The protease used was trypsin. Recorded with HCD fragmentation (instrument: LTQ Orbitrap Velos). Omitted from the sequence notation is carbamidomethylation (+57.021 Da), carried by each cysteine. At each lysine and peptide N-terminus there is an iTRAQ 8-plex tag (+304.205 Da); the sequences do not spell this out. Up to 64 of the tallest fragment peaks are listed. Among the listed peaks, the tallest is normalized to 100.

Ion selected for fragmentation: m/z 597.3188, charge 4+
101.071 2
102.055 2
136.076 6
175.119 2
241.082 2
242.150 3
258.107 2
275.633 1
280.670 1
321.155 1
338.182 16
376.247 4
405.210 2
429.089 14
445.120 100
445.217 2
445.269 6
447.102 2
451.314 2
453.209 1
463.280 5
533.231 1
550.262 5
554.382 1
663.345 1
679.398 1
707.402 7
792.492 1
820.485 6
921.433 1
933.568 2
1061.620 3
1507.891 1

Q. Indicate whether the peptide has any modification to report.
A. None.

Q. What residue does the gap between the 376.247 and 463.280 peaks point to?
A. Delta = 87.033; match: serine (S) (residue mass 87.032).

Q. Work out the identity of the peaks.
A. y1 175.119, y2 338.182, y3 453.209, y4 550.262, y4^2 275.633, y5 663.345, y7 921.433, b1 376.247, b2 463.280, b4 707.402, b5 820.485, b6 933.568, b7 1061.620, y2-NH3 321.155, y4-NH3 533.231, b2-H2O 445.269, a4 679.398, a5 792.492, internal-LQY 405.210, imm Q 101.071, imm E 102.055, imm Y 136.076

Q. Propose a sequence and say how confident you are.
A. ASPFLLQYIQEEIPDYR - very high